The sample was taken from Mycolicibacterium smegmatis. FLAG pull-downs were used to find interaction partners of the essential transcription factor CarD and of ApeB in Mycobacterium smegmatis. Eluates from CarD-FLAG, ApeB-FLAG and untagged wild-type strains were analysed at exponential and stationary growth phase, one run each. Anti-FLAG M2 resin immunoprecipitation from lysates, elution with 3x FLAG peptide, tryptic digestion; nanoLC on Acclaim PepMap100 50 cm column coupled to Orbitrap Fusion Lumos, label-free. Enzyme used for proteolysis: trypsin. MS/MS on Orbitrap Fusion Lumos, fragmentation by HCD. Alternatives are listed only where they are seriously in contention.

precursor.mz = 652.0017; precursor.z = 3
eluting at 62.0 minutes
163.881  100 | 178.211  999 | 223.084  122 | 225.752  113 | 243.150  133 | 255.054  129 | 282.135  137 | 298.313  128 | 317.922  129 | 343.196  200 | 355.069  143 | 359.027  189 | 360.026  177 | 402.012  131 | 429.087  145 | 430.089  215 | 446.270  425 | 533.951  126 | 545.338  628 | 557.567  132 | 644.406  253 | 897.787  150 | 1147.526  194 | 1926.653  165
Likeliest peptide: ALGTPGYDASVDYVVSALR, probability 0.90
Modified residues: none; Theoretical neutral mass: 1952.9844 Da; Error: -0.6 ppm; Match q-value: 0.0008; Residues whose order the peaks leave open: A1-T4, P5-D12, S16-R19
Matched peaks:
- b4, 343.20
- y4, 446.27
- y5, 545.34
- y6, 644.41
- b12, 1147.53